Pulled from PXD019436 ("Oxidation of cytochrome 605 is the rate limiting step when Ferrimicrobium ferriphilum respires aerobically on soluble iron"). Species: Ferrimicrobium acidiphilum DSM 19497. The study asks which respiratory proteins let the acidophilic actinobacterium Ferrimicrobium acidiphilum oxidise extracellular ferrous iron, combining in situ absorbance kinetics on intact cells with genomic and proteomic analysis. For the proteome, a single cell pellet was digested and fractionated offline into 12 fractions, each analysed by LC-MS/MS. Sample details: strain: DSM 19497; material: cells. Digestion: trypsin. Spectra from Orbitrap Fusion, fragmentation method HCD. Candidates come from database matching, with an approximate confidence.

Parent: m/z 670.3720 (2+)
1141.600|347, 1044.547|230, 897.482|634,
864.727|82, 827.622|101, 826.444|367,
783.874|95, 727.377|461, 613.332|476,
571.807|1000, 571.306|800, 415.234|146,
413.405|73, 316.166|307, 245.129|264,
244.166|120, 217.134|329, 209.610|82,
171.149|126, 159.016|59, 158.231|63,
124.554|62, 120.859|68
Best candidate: VVPFAVNPGGSAPK (confidence 0.99)
PTMs: none
Precursor error: -0.1 ppm
Backbone bonds with an ion: 7 of 13
Protein match: Periplasmic binding protein domain-containing protein (FEAC_28220, A0A0D8FQN3)
Neutral mass: 1338.729 Da
Order not fixed by the main ion series: P8-A12, P13-K14
Fragment annotation: a2 = 171.149, internal PF-28 = 217.134, y2 = 244.166, internal PF = 245.129, internal PFA = 316.166, internal VPFA = 415.234, y12^2+ = 571.306, y12^2+ isotope = 571.807, y7 = 613.332, y8 = 727.377, y9 = 826.444, y10 = 897.482, y11 = 1044.547, y12 = 1141.600